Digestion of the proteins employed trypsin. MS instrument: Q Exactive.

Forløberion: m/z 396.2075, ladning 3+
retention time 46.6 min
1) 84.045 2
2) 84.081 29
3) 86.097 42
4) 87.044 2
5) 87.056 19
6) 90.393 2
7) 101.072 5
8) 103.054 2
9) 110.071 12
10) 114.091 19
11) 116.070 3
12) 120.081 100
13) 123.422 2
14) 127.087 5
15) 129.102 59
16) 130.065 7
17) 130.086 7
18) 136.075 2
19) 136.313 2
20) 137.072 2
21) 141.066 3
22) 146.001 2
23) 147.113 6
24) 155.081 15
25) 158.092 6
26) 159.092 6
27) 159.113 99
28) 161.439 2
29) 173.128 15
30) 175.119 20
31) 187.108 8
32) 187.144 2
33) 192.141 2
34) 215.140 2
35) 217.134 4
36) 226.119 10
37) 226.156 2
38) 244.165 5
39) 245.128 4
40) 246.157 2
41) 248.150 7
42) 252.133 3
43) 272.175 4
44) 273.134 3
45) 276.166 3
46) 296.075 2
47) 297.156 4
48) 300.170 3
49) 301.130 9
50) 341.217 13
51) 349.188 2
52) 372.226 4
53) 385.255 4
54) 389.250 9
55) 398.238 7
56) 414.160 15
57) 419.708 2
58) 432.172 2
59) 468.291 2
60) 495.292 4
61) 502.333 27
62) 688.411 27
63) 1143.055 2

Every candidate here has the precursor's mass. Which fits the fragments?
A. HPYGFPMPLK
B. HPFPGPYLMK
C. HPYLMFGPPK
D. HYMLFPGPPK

The answer is D. The counts of b and y ions that match are 1 for A, 1 for B, 4 for C and 9 for D.

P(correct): 99%
Assignments:
immonium K-NH3: 84.081
immonium L/I: 86.097
immonium H: 110.071
immonium F: 120.081
y_1-H2O+: 129.102
y_1-NH3+: 130.086
immonium Y: 136.075
y_1+: 147.113
y_2-H2O+: 226.156
y_2+: 244.165
y_5++: 248.150
int(PGP): 252.133
b_4++: 273.134
b_2+: 301.130
y_3+: 341.217
int(PGPP): 349.188
y_4+: 398.238
b_3-H2O+: 414.160
b_3+: 432.172
y_5+: 495.292